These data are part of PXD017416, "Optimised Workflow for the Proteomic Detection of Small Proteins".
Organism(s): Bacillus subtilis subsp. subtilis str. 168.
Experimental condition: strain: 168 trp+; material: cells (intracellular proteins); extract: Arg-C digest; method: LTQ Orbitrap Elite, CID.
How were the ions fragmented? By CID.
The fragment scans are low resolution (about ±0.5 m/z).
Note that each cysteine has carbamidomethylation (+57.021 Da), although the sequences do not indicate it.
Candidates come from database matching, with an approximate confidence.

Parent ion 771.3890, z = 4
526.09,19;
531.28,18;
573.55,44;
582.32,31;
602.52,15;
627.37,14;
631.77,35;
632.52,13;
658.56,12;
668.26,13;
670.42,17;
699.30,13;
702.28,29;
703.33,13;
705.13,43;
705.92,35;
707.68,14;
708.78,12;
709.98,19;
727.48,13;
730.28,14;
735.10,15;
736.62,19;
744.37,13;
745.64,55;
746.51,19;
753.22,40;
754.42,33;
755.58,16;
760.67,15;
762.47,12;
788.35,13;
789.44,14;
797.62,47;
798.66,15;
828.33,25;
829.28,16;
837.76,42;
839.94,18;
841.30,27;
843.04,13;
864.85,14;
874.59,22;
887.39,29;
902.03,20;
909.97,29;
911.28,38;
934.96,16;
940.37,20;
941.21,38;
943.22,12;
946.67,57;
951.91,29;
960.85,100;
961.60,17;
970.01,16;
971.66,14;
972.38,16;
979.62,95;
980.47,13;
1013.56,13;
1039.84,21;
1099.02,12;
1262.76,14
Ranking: {"YATAEEVANTIVFLASDAASAINGTAQRVE": "90%"}
Modifications: none
Elemental formula: C133H212N36O48
Theoretical neutral mass: 3081.5255 Da
Explained intensity: 25%
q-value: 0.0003
Organism: Bacillus subtilis
Measured neutral mass: 3081.527 Da
Specificity: one end was not made by the enzyme
Order taken from the database: Y1-I11, L14-A15, S16-A19, S20-I22, N23-T25, Q27-E30
Assigned peaks: y(4) 531.28 | y(11)^2+ 573.55 | y(5) 602.52 | y(15)^2+ 745.64 | b(15)^2+ 797.62 | y(17)^2+ 837.76 | y(8) 874.59 | y(18)^2+ 911.28 | y(19)^2+ 960.85 | b(12) 1262.76